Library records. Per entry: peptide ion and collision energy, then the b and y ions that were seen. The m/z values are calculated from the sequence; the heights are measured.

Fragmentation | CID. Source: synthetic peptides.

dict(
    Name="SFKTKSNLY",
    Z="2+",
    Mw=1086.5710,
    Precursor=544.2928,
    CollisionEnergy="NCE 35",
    msms=[(182.081,18,"y1"),(235.108,19,"b2"),(295.165,14,"y2"),(296.676,2,"b5^2"),(340.192,2,"b6^2"),(363.203,14,"b3"),(397.214,5,"b7^2"),(409.208,3,"y3"),(427.243,82,"y7^2"),(453.756,100,"b8^2"),(464.250,15,"b4"),(496.240,6,"y4"),(500.777,16,"y8^2"),(592.345,8,"b5"),(624.335,16,"y5"),(679.377,4,"b6"),(725.383,83,"y6"),(793.420,15,"b7"),(853.478,51,"y7"),(906.504,25,"b8")]
)

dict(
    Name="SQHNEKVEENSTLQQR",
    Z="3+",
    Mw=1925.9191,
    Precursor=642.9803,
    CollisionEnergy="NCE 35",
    msms=[(216.098,5,"b2"),(303.178,6,"y2"),(353.157,6,"b3"),(362.672,1,"b6^2"),(412.206,5,"b7^2"),(431.236,22,"y3"),(467.200,5,"b4"),(476.728,9,"b8^2"),(488.246,1,"y8^2"),(541.249,17,"b9^2"),(544.320,27,"y4"),(552.768,1,"y9^2"),(596.242,9,"b5"),(598.271,12,"b10^2"),(602.302,5,"y10^2"),(645.368,1,"y5"),(666.349,6,"y11^2"),(692.310,4,"b12^2"),(724.337,4,"b6"),(730.871,13,"y12^2"),(732.400,27,"y6"),(748.852,8,"b13^2"),(787.892,42,"y13^2"),(812.882,8,"b14^2"),(823.406,5,"b7"),(846.443,21,"y7"),(856.422,100,"y14^2"),(876.911,4,"b15^2"),(952.448,4,"b8"),(975.485,12,"y8"),(1081.491,3,"b9"),(1104.528,6,"y9"),(1203.596,1,"y10")]
)

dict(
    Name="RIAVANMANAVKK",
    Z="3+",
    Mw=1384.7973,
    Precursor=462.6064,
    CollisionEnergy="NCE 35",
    msms=[(135.600,2,"b2^2"),(147.113,8,"y1"),(171.118,1,"b3^2"),(223.160,2,"y4^2"),(256.171,5,"b5^2"),(270.192,2,"b2"),(275.208,8,"y2"),(280.182,5,"y5^2"),(313.193,7,"b6^2"),(315.700,13,"y6^2"),(341.230,10,"b3"),(374.276,15,"y3"),(378.713,12,"b7^2"),(381.221,20,"y7^2"),(414.231,14,"b8^2"),(438.242,17,"y8^2"),(440.298,74,"b4"),(445.313,66,"y4"),(471.253,6,"b9^2"),(473.761,8,"y9^2"),(506.771,17,"b10^2"),(511.335,45,"b5"),(523.295,7,"y10^2"),(556.306,7,"b11^2"),(558.813,5,"y11^2"),(559.356,73,"y5"),(615.355,8,"y12^2"),(620.353,13,"b12^2"),(625.378,100,"b6"),(630.393,84,"y6"),(756.419,49,"b7"),(761.434,24,"y7"),(827.456,16,"b8"),(875.477,5,"y8"),(1012.536,2,"b10"),(1111.604,5,"b11")]
)

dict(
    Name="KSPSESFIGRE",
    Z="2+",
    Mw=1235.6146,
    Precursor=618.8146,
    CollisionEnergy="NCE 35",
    msms=[(216.134,7,"b2"),(304.162,2,"y2"),(361.183,12,"y3"),(474.267,11,"y4"),(511.251,55,"y9^2"),(529.262,4,"b5"),(545.288,17,"b10^2"),(554.767,41,"y10^2"),(621.336,2,"y5"),(708.367,25,"y6"),(763.362,2,"b7"),(837.410,11,"y7"),(876.446,4,"b8"),(924.442,15,"y8"),(1021.495,100,"y9"),(1108.527,43,"y10")]
)

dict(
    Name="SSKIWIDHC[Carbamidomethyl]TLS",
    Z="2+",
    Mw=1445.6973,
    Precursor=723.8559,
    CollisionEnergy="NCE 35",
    msms=[(303.166,5,"b3"),(366.653,1,"y6^2"),(416.250,20,"b4"),(480.212,5,"y4"),(484.253,2,"b8^2"),(564.269,5,"b9^2"),(602.330,14,"b5"),(614.793,38,"b10^2"),(617.271,23,"y5"),(636.824,8,"y10^2"),(671.335,100,"b11^2"),(680.340,5,"y11^2"),(715.414,31,"b6"),(732.298,8,"y6"),(830.441,13,"b7"),(845.382,17,"y7"),(967.500,10,"b8"),(1031.462,33,"y8"),(1127.530,5,"b9"),(1144.546,11,"y9"),(1228.578,5,"b10")]
)

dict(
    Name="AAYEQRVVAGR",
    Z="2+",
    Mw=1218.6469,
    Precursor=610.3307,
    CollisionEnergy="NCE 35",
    msms=[(175.119,4,"y1"),(232.140,7,"y2"),(251.161,1,"y5^2"),(303.178,18,"y3"),(306.145,4,"b3"),(329.211,1,"y6^2"),(360.177,1,"b6^2"),(393.241,100,"y7^2"),(402.246,24,"y4"),(409.711,2,"b7^2"),(435.187,3,"b4"),(457.762,4,"y8^2"),(459.246,1,"b8^2"),(501.314,35,"y5"),(523.275,2,"b10^2"),(539.294,13,"y9^2"),(563.246,3,"b5"),(574.812,6,"y10^2"),(657.415,2,"y6"),(719.347,12,"b6"),(785.474,1,"y7"),(818.416,8,"b7"),(917.484,18,"b8"),(988.521,13,"b9"),(1045.542,20,"b10")]
)

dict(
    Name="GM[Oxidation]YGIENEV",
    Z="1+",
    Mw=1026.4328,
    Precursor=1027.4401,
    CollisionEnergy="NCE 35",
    msms=[(361.172,1,"y3"),(368.127,1,"b3"),(425.149,3,"b4"),(490.214,7,"y4"),(538.233,24,"b5"),(603.298,43,"y5"),(660.320,10,"y6"),(667.276,43,"b6"),(781.319,22,"b7"),(823.383,72,"y7"),(910.361,100,"b8")]
)

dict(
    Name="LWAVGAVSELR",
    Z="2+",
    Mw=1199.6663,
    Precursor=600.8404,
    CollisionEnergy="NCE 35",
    msms=[(288.203,12,"y2"),(300.171,39,"b2"),(371.208,37,"b3"),(417.246,11,"y3"),(451.259,3,"y9^2"),(470.276,37,"b4"),(504.278,33,"y4"),(527.298,12,"b5"),(544.298,7,"y10^2"),(674.383,19,"y6"),(697.403,25,"b7"),(731.405,97,"y7"),(784.435,8,"b8"),(830.473,39,"y8"),(901.510,100,"y9"),(913.478,5,"b9"),(1026.562,6,"b10"),(1087.589,1,"y10")]
)

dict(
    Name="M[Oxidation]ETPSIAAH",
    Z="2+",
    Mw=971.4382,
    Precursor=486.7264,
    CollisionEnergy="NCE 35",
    msms=[(156.077,9,"y1"),(227.114,3,"y2"),(277.085,49,"b2"),(298.151,20,"y3"),(348.687,3,"y7^2"),(378.133,44,"b3"),(411.235,2,"y4"),(498.267,2,"y5"),(595.320,100,"y6"),(675.302,2,"b6"),(696.367,45,"y7"),(746.339,1,"b7"),(817.376,6,"b8"),(825.410,2,"y8")]
)

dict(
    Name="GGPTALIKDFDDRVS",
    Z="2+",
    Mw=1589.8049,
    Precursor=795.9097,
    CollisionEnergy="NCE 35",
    msms=[(313.151,2,"b4"),(361.219,23,"y3"),(384.188,10,"b5"),(476.246,78,"y4"),(491.235,2,"y8^2"),(497.272,28,"b6"),(547.777,4,"y9^2"),(591.273,8,"y5"),(604.320,3,"y10^2"),(610.356,25,"b7"),(639.838,5,"y11^2"),(690.362,2,"y12^2"),(693.854,41,"b13^2"),(738.342,60,"y6"),(743.388,41,"b14^2"),(767.399,7,"y14^2"),(853.369,96,"y7"),(981.464,100,"y8"),(1000.546,7,"b10"),(1094.548,69,"y9"),(1115.573,69,"b11"),(1207.632,38,"y10"),(1230.600,19,"b12"),(1278.669,9,"y11"),(1379.717,3,"y12")]
)

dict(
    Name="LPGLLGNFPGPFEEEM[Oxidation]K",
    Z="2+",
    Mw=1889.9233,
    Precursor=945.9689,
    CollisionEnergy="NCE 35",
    msms=[(268.166,1,"b3"),(294.148,1,"y2"),(381.250,6,"b4"),(423.191,1,"y3"),(494.334,6,"b5"),(540.239,1,"y9^2"),(551.355,2,"b6"),(552.233,7,"y4"),(613.774,1,"y10^2"),(665.398,7,"b7"),(681.276,4,"y5"),(699.306,4,"y12^2"),(755.848,2,"y13^2"),(812.466,22,"b8"),(840.901,5,"y15^2"),(889.427,20,"y16^2"),(909.519,3,"b9"),(925.397,7,"y7"),(966.541,3,"b10"),(982.419,8,"y8"),(1079.471,100,"y9"),(1210.662,4,"b12"),(1226.540,21,"y10"),(1339.704,7,"b13"),(1340.583,9,"y11"),(1397.604,35,"y12"),(1468.747,4,"b14"),(1510.688,13,"y13"),(1597.790,7,"b15"),(1680.794,4,"y15"),(1744.825,2,"b16")]
)

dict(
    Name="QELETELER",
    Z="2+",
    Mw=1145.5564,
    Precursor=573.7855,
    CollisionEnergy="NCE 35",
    msms=[(175.119,11,"y1"),(258.108,11,"b2"),(304.162,17,"y2"),(371.193,22,"b3"),(417.246,39,"y3"),(445.235,28,"y7^2"),(509.756,11,"y8^2"),(546.288,44,"y4"),(647.336,100,"y5"),(776.378,39,"y6"),(889.463,33,"y7"),(1018.505,11,"y8")]
)

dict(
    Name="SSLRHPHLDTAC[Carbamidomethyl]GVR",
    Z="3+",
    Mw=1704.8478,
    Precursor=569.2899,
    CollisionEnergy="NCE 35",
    msms=[(166.108,1,"y3^2"),(175.119,4,"y1"),(288.155,2,"b3"),(331.209,5,"y3"),(332.166,1,"y6^2"),(339.688,2,"b6^2"),(389.679,2,"y7^2"),(408.217,62,"b7^2"),(444.257,23,"b4"),(446.221,4,"y8^2"),(464.759,37,"b8^2"),(491.239,47,"y4"),(514.751,25,"y9^2"),(522.273,38,"b9^2"),(562.277,15,"y5"),(563.277,100,"y10^2"),(581.315,68,"b5"),(608.315,7,"b11^2"),(631.807,2,"y11^2"),(663.324,41,"y6"),(678.368,6,"b6"),(688.330,3,"b12^2"),(709.857,9,"y12^2"),(716.841,7,"b13^2"),(766.399,17,"y13^2"),(778.351,68,"y7"),(809.915,3,"y14^2"),(815.427,7,"b7"),(891.435,62,"y8"),(928.511,1,"b8"),(1028.494,4,"y9")]
)